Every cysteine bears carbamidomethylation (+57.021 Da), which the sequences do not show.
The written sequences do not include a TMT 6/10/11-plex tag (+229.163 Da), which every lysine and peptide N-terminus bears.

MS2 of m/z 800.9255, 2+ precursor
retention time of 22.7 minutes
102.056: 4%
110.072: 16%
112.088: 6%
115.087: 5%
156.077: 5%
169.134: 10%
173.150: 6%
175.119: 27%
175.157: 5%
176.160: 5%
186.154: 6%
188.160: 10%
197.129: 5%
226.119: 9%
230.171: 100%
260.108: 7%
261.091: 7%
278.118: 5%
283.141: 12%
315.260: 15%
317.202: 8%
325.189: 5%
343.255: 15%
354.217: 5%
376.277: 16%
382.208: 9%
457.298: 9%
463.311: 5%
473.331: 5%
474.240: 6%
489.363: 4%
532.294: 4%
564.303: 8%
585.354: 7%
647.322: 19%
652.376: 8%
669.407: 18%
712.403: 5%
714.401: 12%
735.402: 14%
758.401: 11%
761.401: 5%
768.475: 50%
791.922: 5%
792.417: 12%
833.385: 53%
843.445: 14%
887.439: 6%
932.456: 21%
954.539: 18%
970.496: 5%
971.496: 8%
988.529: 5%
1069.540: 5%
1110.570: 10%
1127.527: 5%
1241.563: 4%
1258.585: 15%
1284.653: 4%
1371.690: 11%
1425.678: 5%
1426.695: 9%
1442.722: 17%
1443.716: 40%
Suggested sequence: STNDADVPQGVIR
Estimated probability: 0.90
Modified residues: only the fixed ones; Chemical formula: C64[13C]4H114N19[15N]O24; Theoretical neutral mass: 1599.8419 Da; Mass error: -3.4 ppm; Explained intensity: 48%; Backbone bonds with an ion: 6 of 12; Protein: Rho GTPase-activating protein 18 (ARHGAP18, Q8N392); Neutral mass: 1599.836 Da
Fragment ions: 230.171 = cleaved tag | 833.385 = b6 | 768.475 = y7 | 175.119 = y1 | 932.456 = b7 | 647.322 = b4 | 954.539 = y9 | 669.407 = y6 | 792.417 = p-NH3++ | 283.141 = internal-PQG | 382.208 = internal-VPQG | 317.202 = b1 | 652.376 = y6-NH3 | 112.088 = imm(R-NH3) | 325.189 = internal-VPQ | 791.922 = p-H2O++ | 532.294 = b3 | 1284.653 = y12

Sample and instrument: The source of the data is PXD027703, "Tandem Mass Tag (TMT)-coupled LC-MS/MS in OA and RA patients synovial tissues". Sample organism: Homo sapiens. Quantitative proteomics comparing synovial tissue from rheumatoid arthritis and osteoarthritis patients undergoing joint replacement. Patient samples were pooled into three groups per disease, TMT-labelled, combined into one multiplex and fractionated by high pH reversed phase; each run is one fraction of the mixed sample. The sample: run type: fraction series; material: synovial tissue; mixed groups: rheumatoid arthritis pools and osteoarthritis pools; extract: high pH reversed-phase peptide fraction. For digestion, trypsin was used. Instrument: Q Exactive, HCD.